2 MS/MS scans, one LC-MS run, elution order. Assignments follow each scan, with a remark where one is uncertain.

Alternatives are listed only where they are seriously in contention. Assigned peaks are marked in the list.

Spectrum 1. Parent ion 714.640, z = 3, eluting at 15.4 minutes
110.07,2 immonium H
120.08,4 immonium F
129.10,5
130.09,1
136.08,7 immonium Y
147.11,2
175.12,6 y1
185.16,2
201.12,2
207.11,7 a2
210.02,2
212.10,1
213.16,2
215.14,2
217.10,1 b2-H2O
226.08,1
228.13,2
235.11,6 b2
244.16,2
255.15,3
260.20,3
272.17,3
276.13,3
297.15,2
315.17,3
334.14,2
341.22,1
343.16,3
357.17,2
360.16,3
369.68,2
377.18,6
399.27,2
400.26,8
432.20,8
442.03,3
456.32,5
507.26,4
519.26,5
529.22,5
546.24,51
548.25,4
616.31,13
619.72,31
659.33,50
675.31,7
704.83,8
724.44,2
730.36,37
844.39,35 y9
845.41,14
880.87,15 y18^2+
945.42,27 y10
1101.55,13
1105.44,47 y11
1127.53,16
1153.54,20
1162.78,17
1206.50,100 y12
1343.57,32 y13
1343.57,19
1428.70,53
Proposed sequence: AYFSATSAHTC(+57.02)TGD(-18.01)GNAMAAR (0.35) / something else (0.65)
Precursor neutral mass: 2140.898 Da

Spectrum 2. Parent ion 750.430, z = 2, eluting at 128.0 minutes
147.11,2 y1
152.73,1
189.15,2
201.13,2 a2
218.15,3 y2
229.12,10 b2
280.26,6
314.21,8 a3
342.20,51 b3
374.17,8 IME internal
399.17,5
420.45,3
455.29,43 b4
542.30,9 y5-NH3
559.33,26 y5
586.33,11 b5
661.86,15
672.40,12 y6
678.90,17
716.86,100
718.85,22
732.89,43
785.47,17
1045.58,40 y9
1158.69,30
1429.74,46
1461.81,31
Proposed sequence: (+27.99)-TVLIMELINNIAK (0.90)
Formula: C67H118N16O20S
Precursor neutral mass: 1498.845 Da

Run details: Taxon: Chlamydomonas reinhardtii. Conditions of this sample: material: cells, membrane-enriched pellet; treatment: UV-B; time: 16 h; medium: High Salt Medium. Digestion: trypsin. The experiment used Q Exactive HF as its mass spectrometer.